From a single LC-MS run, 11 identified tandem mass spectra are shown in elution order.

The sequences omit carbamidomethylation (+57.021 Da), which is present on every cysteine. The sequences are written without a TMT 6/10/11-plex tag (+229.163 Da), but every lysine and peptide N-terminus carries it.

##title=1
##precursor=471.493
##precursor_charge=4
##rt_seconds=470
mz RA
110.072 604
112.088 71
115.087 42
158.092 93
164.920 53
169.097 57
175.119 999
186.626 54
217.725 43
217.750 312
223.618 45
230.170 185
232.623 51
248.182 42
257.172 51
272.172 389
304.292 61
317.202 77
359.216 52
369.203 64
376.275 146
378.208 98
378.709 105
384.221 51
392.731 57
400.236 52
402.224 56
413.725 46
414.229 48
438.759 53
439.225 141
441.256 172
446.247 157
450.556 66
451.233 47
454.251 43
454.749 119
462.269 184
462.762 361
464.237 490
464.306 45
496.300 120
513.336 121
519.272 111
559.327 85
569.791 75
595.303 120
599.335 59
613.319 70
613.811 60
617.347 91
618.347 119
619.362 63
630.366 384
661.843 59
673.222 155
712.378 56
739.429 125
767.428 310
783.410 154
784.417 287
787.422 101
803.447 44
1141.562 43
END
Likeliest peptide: SM(ox)PPSTEGGGSHHK
Probability: 99%
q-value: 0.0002
Explained peaks: H immonium (110.072), intact tag (230.170), y2(2+) (257.172), b1 (317.202), y1 (376.275), y7(2+) (454.749), b2 (464.237), y2-NH3 (496.300), y2 (513.336), y8(2+) (519.272), y9(2+) (569.791), y10(2+) (613.319), y11(2+) (661.843)

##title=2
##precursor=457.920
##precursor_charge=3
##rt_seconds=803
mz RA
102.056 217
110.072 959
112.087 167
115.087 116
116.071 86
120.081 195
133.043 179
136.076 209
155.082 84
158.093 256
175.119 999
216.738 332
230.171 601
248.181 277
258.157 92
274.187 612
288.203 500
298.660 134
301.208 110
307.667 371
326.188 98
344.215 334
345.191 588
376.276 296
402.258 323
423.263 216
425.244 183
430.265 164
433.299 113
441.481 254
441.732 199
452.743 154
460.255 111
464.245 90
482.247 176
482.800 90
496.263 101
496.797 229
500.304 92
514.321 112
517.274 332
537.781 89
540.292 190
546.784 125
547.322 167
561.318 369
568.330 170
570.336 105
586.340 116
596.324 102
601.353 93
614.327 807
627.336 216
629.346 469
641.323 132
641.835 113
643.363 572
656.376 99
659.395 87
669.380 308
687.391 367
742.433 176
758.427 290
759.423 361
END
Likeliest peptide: ATPSTAPGTSPR
Probability: 99%
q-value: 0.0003
Explained peaks: R-NH3 immonium (112.087), y1-NH3 (158.093), y1 (175.119), intact tag (230.171), y6-H2O(2+) (298.660), b1 (301.208), y6(2+) (307.667), b2 (402.258), y4 (460.255), y5 (517.274), b4-H2O (568.330), b4 (586.340), y6 (614.327), a5 (659.395), b5-H2O (669.380), b5 (687.391), b6 (758.427)

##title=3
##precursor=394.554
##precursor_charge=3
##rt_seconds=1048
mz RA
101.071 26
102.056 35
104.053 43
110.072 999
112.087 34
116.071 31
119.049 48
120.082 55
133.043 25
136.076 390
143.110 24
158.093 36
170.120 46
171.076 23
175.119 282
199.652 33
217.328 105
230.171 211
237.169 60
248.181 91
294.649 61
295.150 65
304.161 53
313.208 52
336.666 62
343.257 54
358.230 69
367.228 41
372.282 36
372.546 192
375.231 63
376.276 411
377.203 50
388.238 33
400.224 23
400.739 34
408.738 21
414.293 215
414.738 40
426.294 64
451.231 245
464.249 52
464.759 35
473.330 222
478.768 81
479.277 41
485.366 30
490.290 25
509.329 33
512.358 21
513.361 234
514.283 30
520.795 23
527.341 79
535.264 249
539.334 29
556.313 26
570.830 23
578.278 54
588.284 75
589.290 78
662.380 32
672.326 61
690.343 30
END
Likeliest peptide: GM(ox)GSMPK
Probability: 85%
Close rivals: something unlisted - 15%
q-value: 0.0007
Explained peaks: M immonium (104.053), intact tag (230.171), y2(2+) (237.169), y1 (376.276), y2 (473.330), b4-CH4SO (514.283), b4 (578.278)

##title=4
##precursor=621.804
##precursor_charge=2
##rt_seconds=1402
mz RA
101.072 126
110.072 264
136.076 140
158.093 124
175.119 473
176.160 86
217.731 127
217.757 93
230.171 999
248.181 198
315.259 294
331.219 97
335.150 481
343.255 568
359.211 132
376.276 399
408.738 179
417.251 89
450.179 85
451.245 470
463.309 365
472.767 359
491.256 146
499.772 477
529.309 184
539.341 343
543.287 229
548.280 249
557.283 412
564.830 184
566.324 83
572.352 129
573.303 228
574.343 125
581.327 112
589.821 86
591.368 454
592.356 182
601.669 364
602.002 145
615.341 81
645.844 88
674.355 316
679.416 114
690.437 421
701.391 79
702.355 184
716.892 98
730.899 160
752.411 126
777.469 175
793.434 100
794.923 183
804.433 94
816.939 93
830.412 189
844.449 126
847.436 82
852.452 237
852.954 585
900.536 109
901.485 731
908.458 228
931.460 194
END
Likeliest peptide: TTVFDDCR
Probability: 90%
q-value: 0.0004
Explained peaks: y1-NH3 (158.093), y1 (175.119), intact tag (230.171), b1 (331.219), y2 (335.150), y3 (450.179), b5 (793.434), b6 (908.458)

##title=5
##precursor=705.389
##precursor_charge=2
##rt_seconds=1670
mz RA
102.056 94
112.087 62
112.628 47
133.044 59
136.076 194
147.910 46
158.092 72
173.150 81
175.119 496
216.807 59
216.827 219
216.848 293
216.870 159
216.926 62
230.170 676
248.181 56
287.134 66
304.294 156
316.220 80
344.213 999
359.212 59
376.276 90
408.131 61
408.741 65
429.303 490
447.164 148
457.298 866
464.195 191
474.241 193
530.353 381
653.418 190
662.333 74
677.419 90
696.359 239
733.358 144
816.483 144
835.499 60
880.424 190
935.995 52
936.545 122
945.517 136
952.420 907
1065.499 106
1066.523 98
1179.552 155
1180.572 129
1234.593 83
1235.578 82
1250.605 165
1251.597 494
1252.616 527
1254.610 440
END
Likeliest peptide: EDTSAFPGK
Probability: 90%
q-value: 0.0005
Explained peaks: E immonium (102.056), intact tag (230.170), b1 (359.212), y1 (376.276), b2 (474.241), y3 (530.353), y4 (677.419), b5 (733.358), y6 (835.499), b6 (880.424), y7 (936.545)
Further peaks fit a co-eluting peptide: NIPVYECER [z=2] - y1 (175.119), b2 (457.298), y3 (464.195), b4 (653.418), b5 (816.483), y7 (952.420), y8 (1065.499), b8 (1234.593)

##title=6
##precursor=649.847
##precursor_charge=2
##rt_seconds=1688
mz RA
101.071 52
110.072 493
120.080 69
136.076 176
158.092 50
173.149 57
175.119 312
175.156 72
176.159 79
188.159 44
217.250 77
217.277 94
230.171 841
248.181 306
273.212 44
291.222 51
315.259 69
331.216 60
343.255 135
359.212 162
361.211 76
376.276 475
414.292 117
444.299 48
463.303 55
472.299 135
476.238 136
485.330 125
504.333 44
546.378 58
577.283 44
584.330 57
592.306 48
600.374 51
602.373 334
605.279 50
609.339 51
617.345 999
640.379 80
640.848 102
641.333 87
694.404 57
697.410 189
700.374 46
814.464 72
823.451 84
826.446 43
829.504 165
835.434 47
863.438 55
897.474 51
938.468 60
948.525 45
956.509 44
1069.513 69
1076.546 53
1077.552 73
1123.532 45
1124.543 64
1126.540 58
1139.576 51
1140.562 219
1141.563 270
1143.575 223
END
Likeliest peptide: MDEGNFK
Probability: 90%
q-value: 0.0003
Explained peaks: F immonium (120.080), intact tag (230.171), b1 (361.211), y1 (376.276), b2 (476.238), a3 (577.283), b3 (605.279), precursor-NH3(2+) (641.333), y4 (694.404), y5 (823.451)

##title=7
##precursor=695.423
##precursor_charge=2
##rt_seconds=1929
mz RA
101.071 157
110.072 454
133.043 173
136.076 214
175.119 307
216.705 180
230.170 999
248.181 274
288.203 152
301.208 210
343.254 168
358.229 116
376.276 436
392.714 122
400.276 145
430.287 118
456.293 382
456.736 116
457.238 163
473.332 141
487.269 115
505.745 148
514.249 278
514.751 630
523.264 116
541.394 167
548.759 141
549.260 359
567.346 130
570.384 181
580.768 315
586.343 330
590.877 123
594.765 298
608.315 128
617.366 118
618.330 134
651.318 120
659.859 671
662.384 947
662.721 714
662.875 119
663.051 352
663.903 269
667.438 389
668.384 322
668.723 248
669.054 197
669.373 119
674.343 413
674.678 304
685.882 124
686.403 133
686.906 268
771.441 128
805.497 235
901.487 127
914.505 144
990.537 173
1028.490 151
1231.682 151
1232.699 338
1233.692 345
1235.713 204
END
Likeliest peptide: QEETLALK
Probability: 90%
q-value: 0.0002
Explained peaks: Q immonium (101.071), intact tag (230.170), b1 (358.229), y1 (376.276), b2 (487.269), precursor-H2O(2+) (686.403), precursor-NH3(2+) (686.906), b6 (901.487)

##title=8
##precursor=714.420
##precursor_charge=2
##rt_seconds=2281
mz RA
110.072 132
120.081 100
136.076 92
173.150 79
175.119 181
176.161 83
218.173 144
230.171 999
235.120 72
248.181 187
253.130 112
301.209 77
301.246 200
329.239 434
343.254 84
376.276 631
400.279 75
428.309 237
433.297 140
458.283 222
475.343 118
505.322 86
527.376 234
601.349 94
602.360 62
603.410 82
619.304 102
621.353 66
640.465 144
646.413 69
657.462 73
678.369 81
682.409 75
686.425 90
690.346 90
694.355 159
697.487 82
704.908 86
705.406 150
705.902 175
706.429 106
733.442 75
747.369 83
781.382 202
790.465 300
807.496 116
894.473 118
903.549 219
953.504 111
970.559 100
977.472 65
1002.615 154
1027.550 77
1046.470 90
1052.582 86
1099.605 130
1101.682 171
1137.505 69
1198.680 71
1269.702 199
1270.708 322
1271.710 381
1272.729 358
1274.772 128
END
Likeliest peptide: VEYGFQVK
Probability: 99%
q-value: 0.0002
Explained peaks: F immonium (120.081), Y immonium (136.076), intact tag (230.171), a1 (301.246), b1 (329.239), y1 (376.276), b2 (458.283), y2 (475.343), y3 (603.410), b3 (621.353), b4 (678.369), precursor-H2O(2+) (705.406), precursor-NH3(2+) (705.902), y4-NH3 (733.442), y5-NH3 (790.465), y5 (807.496), b6 (953.504), y6 (970.559), b7 (1052.582), y7 (1099.605)

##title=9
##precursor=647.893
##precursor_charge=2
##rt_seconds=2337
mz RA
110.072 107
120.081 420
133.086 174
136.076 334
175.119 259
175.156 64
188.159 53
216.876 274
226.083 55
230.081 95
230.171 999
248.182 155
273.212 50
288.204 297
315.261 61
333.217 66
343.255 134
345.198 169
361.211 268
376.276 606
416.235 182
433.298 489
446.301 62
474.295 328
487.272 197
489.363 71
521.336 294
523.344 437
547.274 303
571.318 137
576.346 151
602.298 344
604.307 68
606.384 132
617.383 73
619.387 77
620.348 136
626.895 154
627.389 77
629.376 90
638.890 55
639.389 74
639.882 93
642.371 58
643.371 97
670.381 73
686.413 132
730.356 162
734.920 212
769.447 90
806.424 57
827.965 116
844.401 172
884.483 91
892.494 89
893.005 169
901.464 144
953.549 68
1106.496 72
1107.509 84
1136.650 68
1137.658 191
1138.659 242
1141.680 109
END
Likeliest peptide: DALNYLK
Probability: 90%
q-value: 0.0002
Explained peaks: Y immonium (136.076), intact tag (230.171), b1 (345.198), y1 (376.276), b2 (416.235), y2 (489.363), precursor-H2O(2+) (638.890), precursor-H2O(2+) 13C (639.389), b5 (806.424)

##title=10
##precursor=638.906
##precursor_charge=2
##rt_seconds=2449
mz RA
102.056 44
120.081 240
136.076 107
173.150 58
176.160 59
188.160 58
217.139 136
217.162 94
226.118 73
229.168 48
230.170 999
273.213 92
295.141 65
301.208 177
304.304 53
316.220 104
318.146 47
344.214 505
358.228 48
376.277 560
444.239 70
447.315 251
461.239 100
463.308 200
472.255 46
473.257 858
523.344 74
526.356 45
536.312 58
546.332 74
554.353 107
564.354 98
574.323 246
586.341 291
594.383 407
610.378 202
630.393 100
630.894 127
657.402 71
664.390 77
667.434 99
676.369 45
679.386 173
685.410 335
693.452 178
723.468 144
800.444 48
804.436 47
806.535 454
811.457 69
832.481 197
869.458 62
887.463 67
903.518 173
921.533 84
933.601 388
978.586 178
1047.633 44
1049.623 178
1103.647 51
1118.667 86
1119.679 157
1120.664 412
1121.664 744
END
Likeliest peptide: NPIIFSK
Probability: 99%
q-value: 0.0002
Explained peaks: F immonium (120.081), intact tag (230.170), a1 (316.220), b1 (344.214), y1 (376.277), y2 (463.308), a3 (526.356), b3 (554.353), y3 (610.378), precursor-NH3(2+) (630.393), precursor-NH3(2+) 13C (630.894), b4 (667.434), y4 (723.468), y6 (933.601)
Further peaks fit a co-eluting peptide: AGDLVFAK [z=2] - b2 (358.228), y2 (447.315), b3 (473.257), b4 (586.341), y3 (594.383), b5 (685.410), y4 (693.452), y5 (806.535), b6 (832.481), b7 (903.518), y7 (978.586)

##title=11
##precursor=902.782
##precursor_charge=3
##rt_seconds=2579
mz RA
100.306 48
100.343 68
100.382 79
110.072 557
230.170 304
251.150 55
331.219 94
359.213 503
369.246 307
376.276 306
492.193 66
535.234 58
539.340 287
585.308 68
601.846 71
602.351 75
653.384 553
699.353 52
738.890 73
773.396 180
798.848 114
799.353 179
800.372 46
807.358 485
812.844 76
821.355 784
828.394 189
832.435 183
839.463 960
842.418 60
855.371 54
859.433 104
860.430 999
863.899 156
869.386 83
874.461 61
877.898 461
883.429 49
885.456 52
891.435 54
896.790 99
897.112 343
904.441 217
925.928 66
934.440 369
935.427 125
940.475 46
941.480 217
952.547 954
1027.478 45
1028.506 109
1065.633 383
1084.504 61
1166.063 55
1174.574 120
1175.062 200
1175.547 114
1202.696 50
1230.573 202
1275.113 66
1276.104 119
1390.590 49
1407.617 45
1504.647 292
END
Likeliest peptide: EPENEISSDCNHLLWNYK
Probability: 99%
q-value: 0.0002
Explained peaks: H immonium (110.072), intact tag (230.170), int. HL (251.150), a1 (331.219), b1 (359.213), y1 (376.276), y2 (539.340), b3 (585.308), y7(2+) (601.846), y7(2+) 13C (602.351), y3 (653.384), b4 (699.353), y9(2+) (738.890), b12-NH3(2+) (812.844), b12(2+) (821.355), b5 (828.394), y4 (839.463), b13-NH3(2+) (869.386), b13(2+) (877.898), y12(2+) (883.429), precursor-NH3(3+) (897.112), b14-NH3(2+) (925.928), b14(2+) (934.440), b6 (941.480), y5 (952.547), b15(2+) (1027.478), b7 (1028.506), y6 (1065.633), b16(2+) (1084.504), y17(2+) (1174.574), y7 (1202.696), b9 (1230.573), b10 (1390.590), b11 (1504.647)

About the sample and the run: The sample was sourced from Rattus norvegicus. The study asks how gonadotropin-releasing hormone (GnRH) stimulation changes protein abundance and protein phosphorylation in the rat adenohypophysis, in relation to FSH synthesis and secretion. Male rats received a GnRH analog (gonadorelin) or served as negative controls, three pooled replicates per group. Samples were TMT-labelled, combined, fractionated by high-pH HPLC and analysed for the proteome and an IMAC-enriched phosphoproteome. Experimental condition: material: adenohypophysis; multiplexed conditions: negative control and GnRH (gonadorelin) treated. Proteins were subjected to digestion with trypsin. The fragmentation method was HCD, and the measurements were made on Q Exactive HF.